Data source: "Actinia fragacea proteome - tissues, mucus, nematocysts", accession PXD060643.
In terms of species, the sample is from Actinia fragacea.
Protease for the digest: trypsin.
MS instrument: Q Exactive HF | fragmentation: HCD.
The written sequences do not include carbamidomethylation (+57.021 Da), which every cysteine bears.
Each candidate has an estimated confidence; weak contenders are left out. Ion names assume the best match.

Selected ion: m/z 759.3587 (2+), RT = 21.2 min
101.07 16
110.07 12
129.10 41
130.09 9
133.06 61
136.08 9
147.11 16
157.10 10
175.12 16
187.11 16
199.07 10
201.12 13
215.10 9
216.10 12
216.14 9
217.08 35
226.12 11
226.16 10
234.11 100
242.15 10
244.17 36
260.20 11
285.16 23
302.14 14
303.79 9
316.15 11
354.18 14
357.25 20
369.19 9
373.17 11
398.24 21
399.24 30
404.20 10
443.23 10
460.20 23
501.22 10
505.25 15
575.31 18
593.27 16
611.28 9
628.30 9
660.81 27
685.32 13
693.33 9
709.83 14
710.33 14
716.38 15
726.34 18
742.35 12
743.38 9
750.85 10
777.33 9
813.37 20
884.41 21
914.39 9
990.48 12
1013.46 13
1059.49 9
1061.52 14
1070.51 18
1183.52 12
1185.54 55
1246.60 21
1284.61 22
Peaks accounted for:
ion	m/z
y1 +N	133.06
y2 +T	234.11
b2 +SK	216.14
b4 +DE	460.20
b6 +PQ	685.32
b8 +GA	813.37
b9 +A	884.41
b11 +SV	1070.51
b12 +D	1185.54
b12(2+)	593.27
b13 +V	1284.61
b14(2+) +T	693.33
y2-18	216.10
y2-17	217.08
y3-17	316.15
parent-17(2+)	750.85
internal SVD	302.14
internal PQGA	354.18
internal KDE	373.17
Imm-Q	101.07
Top hit: SKDEPQGAASVDVTN - confident, 99%
Mods: none; Molecular formula: C61H100N18O27; Calculated monoisotopic mass: 1516.7005 Da; Precursor mass error: +1.5 ppm; Matched intensity: 43%; Cleavages seen: 9 of 14; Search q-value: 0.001; Protein match: Sorting nexin-2 (LOC116297462, A0A6P8IA27); Protein positions: 68-82; Termini: one end was not made by the enzyme; Order not fixed by the main ion series: S1-K2, D3-E4, P5-Q6, G7-A8, S10-V11